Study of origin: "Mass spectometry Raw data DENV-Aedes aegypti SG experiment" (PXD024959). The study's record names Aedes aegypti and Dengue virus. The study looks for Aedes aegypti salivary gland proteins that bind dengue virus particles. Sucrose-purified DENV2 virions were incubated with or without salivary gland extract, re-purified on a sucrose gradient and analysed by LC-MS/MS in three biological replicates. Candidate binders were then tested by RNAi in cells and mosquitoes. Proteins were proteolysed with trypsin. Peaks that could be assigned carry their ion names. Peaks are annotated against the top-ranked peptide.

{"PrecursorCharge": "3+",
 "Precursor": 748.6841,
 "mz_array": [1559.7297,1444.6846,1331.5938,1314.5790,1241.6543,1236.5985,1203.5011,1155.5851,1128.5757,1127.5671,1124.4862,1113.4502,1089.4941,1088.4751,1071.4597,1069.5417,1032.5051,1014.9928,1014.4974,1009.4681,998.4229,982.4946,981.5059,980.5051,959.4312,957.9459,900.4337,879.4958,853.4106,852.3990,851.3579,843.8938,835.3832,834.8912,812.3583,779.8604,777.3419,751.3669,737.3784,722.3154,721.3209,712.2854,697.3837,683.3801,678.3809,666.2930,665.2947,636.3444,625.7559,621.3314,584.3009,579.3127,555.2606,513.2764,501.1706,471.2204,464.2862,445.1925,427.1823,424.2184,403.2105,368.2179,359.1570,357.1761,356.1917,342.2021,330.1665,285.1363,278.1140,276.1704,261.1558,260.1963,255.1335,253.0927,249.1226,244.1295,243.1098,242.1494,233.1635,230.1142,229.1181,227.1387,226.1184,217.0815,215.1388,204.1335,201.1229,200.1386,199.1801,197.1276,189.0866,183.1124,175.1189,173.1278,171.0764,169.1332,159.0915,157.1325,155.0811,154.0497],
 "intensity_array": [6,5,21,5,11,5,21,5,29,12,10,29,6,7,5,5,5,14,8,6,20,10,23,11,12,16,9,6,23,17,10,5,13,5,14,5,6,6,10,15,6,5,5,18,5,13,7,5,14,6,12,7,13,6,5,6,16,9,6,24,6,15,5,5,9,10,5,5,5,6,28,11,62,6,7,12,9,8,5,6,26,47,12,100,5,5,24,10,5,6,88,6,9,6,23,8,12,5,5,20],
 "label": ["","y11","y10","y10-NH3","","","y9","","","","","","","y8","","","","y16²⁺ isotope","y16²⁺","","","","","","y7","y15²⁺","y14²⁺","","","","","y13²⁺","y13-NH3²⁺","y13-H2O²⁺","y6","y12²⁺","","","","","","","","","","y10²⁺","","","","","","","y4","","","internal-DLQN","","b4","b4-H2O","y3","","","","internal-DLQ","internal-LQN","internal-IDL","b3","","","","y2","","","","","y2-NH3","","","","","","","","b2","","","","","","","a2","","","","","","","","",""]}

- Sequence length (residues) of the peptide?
  Peptide length = 18 residues.

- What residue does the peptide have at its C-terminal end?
  The residue is lysine (K).

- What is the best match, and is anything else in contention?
  SEIDLQNIKDEFEQMYNK
Confidence: 90%

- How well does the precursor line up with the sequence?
  m/z calculated: 748.6878. Resulting error: -5.0 ppm.